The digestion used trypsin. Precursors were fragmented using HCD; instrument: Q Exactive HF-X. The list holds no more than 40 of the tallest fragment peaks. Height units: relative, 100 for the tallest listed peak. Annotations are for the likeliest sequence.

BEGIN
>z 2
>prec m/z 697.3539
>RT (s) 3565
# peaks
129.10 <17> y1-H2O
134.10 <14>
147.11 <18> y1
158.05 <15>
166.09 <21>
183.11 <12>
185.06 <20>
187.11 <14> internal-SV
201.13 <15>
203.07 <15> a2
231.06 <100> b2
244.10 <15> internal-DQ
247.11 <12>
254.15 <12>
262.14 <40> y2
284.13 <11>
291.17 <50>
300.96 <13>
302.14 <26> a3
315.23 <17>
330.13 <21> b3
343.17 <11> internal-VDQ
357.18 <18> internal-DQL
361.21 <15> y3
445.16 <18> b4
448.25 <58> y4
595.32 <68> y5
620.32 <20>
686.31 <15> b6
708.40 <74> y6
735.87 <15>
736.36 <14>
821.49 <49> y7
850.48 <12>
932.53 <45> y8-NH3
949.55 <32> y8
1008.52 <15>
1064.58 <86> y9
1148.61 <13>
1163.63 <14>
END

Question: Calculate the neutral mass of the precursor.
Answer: Subtract 1.00728 from the m/z and multiply the result by 2: 1392.693 Da.

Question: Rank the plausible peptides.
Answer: N(+0.98)DVDQLLFSVDK
Match probability: 95%
Also possible: n/a

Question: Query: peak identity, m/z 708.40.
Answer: Assignment for m/z 708.40: y6, i.e. the last 6 residues (LFSVDK), charge 1+.

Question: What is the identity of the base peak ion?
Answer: That peak, m/z 231.06, is b2: the first 2 residues (ND), charge 1+.